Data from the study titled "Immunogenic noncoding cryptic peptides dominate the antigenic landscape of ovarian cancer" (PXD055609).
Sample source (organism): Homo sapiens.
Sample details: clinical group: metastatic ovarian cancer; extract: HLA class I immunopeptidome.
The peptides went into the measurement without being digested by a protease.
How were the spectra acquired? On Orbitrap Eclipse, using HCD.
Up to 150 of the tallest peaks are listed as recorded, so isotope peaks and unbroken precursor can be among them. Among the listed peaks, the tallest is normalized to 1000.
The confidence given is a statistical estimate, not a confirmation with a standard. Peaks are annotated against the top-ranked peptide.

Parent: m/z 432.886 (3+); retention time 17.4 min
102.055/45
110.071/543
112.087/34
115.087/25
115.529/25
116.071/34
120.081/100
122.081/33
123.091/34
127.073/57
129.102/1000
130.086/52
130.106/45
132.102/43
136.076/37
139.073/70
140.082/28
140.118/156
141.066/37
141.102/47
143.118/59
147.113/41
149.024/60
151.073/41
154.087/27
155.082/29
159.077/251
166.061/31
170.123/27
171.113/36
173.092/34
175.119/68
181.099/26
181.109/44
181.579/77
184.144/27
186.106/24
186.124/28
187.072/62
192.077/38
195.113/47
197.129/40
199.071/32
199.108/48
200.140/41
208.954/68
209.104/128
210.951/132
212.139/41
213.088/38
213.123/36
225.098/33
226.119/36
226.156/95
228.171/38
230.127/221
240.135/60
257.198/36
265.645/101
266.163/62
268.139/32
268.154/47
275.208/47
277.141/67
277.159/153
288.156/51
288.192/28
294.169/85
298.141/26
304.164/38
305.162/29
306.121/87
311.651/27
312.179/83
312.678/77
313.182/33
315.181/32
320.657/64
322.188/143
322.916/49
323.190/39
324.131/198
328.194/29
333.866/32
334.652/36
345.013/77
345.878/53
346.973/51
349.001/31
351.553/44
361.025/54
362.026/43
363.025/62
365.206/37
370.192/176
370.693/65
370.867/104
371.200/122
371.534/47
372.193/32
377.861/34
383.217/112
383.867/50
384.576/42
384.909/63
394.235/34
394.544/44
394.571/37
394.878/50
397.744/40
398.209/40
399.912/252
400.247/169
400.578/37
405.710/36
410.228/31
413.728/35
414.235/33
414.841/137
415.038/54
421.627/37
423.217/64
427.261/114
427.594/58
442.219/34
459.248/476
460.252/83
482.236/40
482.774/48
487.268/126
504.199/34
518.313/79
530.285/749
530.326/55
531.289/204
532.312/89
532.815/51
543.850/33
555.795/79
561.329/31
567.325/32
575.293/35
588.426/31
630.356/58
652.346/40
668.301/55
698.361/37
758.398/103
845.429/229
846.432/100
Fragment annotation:
y2 +RF	322.19
y3 +H	459.25
y3^2	230.13
y4 +A	530.29
y4^2	265.65
y5^2 +V	315.18
y6 +E	758.40
y7 +S	845.43
y7^2	423.22
y8^2 +K	487.27
y9^2 +H	555.80
y9^3	370.87
y10^3 +A	394.54
b2 +DA	187.07
b3 +H	324.13
b6 +KSE	668.30
b6^2	334.65
y2-NH3	305.16
y3-NH3	442.22
b3-H2O	306.12
a2	159.08
AHR internal	365.21
HKSE internal	482.24
E immonium	102.06
H immonium	110.07
R-NH3 immonium	112.09
F immonium	120.08
y2 M+1	323.19
y9^3 M+1	371.20
y9^3 M+2	371.53
y10^3 M+1	394.88
y3 M+1	460.25
y4 M+1	531.29
y7 M+1	846.43
Assignment: DAHKSEVAHRF
Probability: 0.99
Other contenders: none
Modifications: none
Elemental formula: C56H85N19O17
Calculated monoisotopic mass: 1295.6371 Da
Explained intensity: 39%
Cleavages seen: 9 of 10
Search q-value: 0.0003
Source protein: Albumin (ALB, P02768)
Position in protein: 25-35